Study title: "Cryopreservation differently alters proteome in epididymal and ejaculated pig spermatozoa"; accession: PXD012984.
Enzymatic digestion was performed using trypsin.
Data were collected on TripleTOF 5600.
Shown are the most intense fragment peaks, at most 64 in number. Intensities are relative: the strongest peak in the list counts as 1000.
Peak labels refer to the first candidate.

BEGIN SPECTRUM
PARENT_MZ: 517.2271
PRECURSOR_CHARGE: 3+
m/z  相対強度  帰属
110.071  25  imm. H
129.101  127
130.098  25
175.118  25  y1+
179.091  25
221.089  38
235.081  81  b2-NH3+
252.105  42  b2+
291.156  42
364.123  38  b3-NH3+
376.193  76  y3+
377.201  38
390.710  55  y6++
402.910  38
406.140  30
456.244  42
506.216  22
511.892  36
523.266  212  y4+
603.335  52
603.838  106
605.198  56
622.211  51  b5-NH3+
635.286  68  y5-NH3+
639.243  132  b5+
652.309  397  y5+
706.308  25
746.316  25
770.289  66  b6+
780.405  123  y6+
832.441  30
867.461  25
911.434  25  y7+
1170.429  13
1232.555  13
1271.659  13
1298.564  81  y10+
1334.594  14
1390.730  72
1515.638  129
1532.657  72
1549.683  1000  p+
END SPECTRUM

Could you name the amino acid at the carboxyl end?
Arginine [R].

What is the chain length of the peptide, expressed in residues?
The peptide is 12 residues long.

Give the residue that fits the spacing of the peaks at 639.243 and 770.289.
The residue mass of methionine (M) is 131.040, which matches the gap of 131.046.

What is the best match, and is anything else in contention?
NHEEEMKEFSNR
Estimated confidence: 99%
Other contenders: none close

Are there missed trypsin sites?
Missed cleavage count: 1; located after K7.

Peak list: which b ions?
b2, b5 and b6.

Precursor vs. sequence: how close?
theoretical_mz=517.2282; error=-2.1 ppm.

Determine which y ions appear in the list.
y1, y3, y4, y5, y6, y7 and y10.